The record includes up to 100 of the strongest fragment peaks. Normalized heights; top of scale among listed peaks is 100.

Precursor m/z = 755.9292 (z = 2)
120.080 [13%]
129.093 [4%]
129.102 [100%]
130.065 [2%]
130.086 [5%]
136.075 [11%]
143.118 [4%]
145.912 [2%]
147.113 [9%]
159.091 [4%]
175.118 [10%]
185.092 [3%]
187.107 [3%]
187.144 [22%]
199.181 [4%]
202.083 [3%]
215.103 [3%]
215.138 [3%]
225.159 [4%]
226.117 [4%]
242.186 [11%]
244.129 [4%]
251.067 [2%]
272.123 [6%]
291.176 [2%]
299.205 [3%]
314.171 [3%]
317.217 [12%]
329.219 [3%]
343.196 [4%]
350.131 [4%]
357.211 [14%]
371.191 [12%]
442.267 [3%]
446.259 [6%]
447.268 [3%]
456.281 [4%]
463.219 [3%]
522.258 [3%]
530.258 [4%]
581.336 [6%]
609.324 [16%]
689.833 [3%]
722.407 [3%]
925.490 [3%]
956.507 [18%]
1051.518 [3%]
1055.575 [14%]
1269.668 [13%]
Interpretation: IKDVVSFIYEGIK [almost certain]
Modified residues: none | Calculated monoisotopic mass: 1509.8443 Da | Backbone bonds with an ion: 9 of 12 | Taxon: Plasmodium falciparum
Fragment matches: y1 +K (147.113), y3 +GI (317.217), y4 +E (446.259), y5 +Y (609.324), y6 +I (722.407), y8 +SF (956.507), y9 +V (1055.575), y11 +DV (1269.668), b2 +IK (242.186), b3 +D (357.211), b4 +V (456.281), y1-H2O (129.102), y1-NH3 (130.086), y3-H2O (299.205), b2-NH3 (225.159), a3 (329.219), internal-DVV (314.171), internal-KDV (343.196), internal-YEG (350.131), internal-KDVV (442.267), internal-IYEG (463.219), imm F (120.080), imm Y (136.075)

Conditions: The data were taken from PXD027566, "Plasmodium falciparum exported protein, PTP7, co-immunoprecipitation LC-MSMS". The sample originates from Plasmodium falciparum 3D7. Experimental condition: material: infected red blood cells, mid-trophozoite stage; genotype: PTP7-GFP endogenous tag; treatment: GFP-Trap pull-down of PTP7-GFP; time: mid-trophozoite stage; medium: RPMI 1640 with human serum and AlbuMAX II, human red blood cells; extract: co-immunoprecipitation eluate (GFP-Trap). enzyme=trypsin. Acquired on Q Exactive HF.